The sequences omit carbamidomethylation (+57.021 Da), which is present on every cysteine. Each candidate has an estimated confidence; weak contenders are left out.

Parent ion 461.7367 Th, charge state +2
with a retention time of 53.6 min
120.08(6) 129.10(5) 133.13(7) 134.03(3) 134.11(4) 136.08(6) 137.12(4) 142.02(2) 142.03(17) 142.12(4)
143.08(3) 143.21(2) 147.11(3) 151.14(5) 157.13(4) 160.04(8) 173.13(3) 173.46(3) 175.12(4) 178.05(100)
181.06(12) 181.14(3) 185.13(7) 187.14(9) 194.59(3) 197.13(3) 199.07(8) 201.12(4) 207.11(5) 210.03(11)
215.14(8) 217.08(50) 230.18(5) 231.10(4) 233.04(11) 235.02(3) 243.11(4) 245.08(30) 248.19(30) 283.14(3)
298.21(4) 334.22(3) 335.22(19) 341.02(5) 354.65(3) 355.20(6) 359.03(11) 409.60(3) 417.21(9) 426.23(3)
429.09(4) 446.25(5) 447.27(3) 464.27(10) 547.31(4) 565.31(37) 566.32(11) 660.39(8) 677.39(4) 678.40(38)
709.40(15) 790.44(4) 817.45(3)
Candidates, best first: {"DELTESPK[+4.0251]": 0.99}
Formula: C38H59[2H]4N9O17
Mass error: -0.5 ppm
Intensity explained: 38%
Neutral mass: 921.459 Da
Order taken from the database: D1-E2, T4-E5
Peak identities:
* 151.14 = y(1)
* 248.19 = y(2)
* 335.22 = y(3)
* 565.31 = y(5)
* 678.40 = y(6)
* 245.08 = b(2)
* 133.13 = y(1)-H2O
* 134.11 = y(1)-NH3
* 230.18 = y(2)-H2O
* 446.25 = y(4)-H2O
* 660.39 = y(6)-H2O
* 217.08 = a(2)

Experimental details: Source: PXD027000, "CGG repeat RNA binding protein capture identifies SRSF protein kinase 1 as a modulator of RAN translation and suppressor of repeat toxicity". In terms of species, the sample is from Homo sapiens. Sample details: strain: HEK293T; material: cells; extract: FLAG pull-down of PP7-tagged RNA. Protease used: trypsin. MS instrument: Orbitrap Fusion | fragmentation: HCD.